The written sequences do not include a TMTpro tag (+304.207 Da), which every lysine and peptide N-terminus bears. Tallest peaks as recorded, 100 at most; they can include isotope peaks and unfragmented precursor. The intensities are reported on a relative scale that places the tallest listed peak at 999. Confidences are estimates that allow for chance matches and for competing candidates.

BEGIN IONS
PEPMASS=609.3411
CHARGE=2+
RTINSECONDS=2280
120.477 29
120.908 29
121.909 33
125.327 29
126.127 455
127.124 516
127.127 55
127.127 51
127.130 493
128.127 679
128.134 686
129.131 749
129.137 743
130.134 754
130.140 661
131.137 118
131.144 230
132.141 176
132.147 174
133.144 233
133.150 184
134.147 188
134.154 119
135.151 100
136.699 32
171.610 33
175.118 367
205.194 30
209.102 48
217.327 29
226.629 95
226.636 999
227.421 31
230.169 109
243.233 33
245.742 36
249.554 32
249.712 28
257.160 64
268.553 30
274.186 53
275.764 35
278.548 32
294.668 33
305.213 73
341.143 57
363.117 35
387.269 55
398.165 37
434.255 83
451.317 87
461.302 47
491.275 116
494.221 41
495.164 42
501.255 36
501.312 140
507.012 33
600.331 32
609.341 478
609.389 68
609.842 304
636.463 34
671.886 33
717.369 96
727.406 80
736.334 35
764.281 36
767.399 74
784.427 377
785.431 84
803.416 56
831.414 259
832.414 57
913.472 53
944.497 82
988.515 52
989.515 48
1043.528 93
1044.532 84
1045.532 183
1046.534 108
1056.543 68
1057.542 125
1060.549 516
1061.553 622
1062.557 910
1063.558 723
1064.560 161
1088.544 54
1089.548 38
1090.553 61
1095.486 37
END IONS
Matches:
1. EGPENIVR	confident
Modifications: only the fixed ones
Elemental formula: C46[13C]7H89N13[15N]2O17
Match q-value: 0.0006
Protein match: Tether containing UBX domain for GLUT4 (Aspscr1, Q8VBT9)
Position in protein: 86-93
Species: Mus musculus
Labelled peaks:
ion	m/z
y1	175.118
y2	274.186
y3	387.269
y4	501.312
y6	727.406
y7	784.427
b1	434.255
b2	491.275
b4	717.369
b5	831.414
b6	944.497
y2-NH3	257.160
y7-NH3	767.399
a5	803.416
prec-H2O^2	600.331
prec^2	609.341
internal-PEN	341.143
internal-GPEN	398.165
tag ion	305.213
reporter	126.127
reporter	127.124
reporter	127.127
reporter	127.127
reporter	127.130
reporter	128.127
reporter	128.134
reporter	129.131
reporter	129.137
reporter	130.134
reporter	130.140
reporter	131.137
reporter	131.144
reporter	132.141
reporter	132.147
reporter	133.144
reporter	133.150
reporter	134.147
reporter	134.154
reporter	135.151
prec^2 iso1	609.842
y7 iso1	785.431
b5 iso1	832.414

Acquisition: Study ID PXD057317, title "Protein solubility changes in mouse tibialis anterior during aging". The sample was obtained from Mus musculus. The sample: material: tibialis anterior muscle; fraction: 30. Enzyme used for proteolysis: trypsin. The fragmentation method was HCD, and the measurements were made on Orbitrap Exploris 480.